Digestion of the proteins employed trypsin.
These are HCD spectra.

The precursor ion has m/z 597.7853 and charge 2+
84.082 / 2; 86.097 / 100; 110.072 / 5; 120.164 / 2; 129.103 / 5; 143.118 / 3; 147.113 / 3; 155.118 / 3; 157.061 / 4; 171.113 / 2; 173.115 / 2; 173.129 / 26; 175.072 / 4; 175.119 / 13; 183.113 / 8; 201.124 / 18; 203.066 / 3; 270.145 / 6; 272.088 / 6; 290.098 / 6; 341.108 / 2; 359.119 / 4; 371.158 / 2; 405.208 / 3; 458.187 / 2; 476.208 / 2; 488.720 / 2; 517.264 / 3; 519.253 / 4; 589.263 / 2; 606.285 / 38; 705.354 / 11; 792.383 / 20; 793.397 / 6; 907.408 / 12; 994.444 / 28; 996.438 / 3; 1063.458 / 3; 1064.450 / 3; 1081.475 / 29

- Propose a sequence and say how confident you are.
  1. ISSDSVSNTER (0.99)

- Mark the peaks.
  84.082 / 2 [?]; 86.097 / 100 [immonium L/I]; 110.072 / 5 [?]; 120.164 / 2 [?]; 129.103 / 5 [?]; 143.118 / 3 [?]; 147.113 / 3 [?]; 155.118 / 3 [?]; 157.061 / 4 [internal-SS-18]; 171.113 / 2 [?]; 173.115 / 2 [?]; 173.129 / 26 [a2]; 175.072 / 4 [internal-SS]; 175.119 / 13 [y1]; 183.113 / 8 [b2-18]; 201.124 / 18 [b2]; 203.066 / 3 [internal-SD]; 270.145 / 6 [b3-18]; 272.088 / 6 [internal-SSD-18]; 290.098 / 6 [internal-SSD]; 341.108 / 2 [?]; 359.119 / 4 [?]; 371.158 / 2 [?]; 405.208 / 3 [y3]; 458.187 / 2 [?]; 476.208 / 2 [?]; 488.720 / 2 [y9-18(2+)]; 517.264 / 3 [?]; 519.253 / 4 [y4]; 589.263 / 2 [?]; 606.285 / 38 [y5]; 705.354 / 11 [y6]; 792.383 / 20 [y7]; 793.397 / 6 [?]; 907.408 / 12 [y8]; 994.444 / 28 [y9]; 996.438 / 3 [?]; 1063.458 / 3 [y10-18]; 1064.450 / 3 [y10-17]; 1081.475 / 29 [y10]